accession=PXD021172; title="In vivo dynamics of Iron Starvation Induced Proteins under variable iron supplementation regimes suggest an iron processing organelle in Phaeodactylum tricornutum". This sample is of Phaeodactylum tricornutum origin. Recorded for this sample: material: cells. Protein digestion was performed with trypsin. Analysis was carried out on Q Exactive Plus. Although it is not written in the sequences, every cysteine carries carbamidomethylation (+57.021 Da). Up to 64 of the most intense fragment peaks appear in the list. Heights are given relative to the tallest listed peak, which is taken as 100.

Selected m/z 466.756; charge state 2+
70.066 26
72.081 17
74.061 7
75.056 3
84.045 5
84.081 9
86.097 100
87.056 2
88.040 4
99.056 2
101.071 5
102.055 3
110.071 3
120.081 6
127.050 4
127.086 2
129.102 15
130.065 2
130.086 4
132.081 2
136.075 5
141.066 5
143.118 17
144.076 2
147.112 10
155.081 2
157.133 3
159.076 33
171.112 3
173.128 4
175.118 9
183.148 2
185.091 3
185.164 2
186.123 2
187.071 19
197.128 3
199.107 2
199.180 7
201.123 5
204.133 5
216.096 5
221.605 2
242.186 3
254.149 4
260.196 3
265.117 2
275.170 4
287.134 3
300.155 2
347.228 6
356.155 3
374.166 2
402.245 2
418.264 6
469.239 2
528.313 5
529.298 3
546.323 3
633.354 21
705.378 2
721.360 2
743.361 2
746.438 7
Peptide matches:
1) DALSQASLK (very high)
Chemical formula: C39H69N11O15
Intensity explained: 61%
Bonds covered: 7 of 8
From protein: Molecular chaperone DnaK (PTTT1_LOCUS3338, A0A8J9T522)
Organism: Phaeodactylum tricornutum
Stretches of unproven order: D1-A2
Peak identities:
  84.045 imm Q-NH3
  84.081 imm K-NH3
  86.097 imm L/I
  88.040 a1
  101.071 imm Q
  129.102 y1-H2O
  130.086 y1-NH3
  147.112 y1
  159.076 a2
  187.071 b2
  201.123 y4-NH3++
  216.096 internal SQ
  242.186 y2-H2O
  260.196 y2
  287.134 internal SQA
  300.155 b3
  347.228 y3
  374.166 internal SQAS
  418.264 y4
  528.313 y5-H2O
  529.298 y5-NH3
  546.323 y5
  633.354 y6
  746.438 y7